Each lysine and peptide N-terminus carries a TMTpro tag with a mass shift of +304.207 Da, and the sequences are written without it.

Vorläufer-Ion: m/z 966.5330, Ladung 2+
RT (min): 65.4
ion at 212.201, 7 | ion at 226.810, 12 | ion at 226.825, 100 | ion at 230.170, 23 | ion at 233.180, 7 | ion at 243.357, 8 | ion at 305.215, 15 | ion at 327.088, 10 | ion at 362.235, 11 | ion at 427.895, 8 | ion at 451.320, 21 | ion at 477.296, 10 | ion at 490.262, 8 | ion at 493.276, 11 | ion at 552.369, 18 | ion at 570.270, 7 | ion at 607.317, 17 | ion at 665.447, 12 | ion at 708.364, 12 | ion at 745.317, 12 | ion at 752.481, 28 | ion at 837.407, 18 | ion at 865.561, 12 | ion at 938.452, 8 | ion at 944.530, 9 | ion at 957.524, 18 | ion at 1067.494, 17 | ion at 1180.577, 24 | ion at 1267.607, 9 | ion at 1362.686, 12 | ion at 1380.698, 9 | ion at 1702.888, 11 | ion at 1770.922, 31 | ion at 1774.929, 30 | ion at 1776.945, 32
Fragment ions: 451.320 y1+, 552.369 y2+, 665.447 y3+, 752.481 y4+, 865.561 y5+, 362.235 b1+, 493.276 b2+, 607.317 b3+, 708.364 b4+, 837.407 b5+, 1067.494 b7+, 1180.577 b8+, 1267.607 b9+, 1380.698 b10+, 1362.686 b10-H2O+, 957.524 p-H2O++, 305.215 whole tag
Peptide: GMNTEETLSLTK
Conf.: 98%
Molecular formula: C70[13C]14H144N16[15N]4O28S; Explained intensity: 44%; Protein: thymidine phosphorylase (pdp, Q6MGR7); Species: Bdellovibrio bacteriovorus; Order not shown by the fragments: E6-T7

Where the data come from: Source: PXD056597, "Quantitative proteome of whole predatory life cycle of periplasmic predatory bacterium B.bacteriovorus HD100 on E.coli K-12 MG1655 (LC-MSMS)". The sample comes from Bdellovibrio bacteriovorus HD100. Sample conditions: strain: HD100 and K-12 MG1655; material: cell pellet; genotype: wild type; medium: Ca/HEPES buffer. Digestion was done with trypsin. These spectra were measured on Orbitrap Fusion Lumos.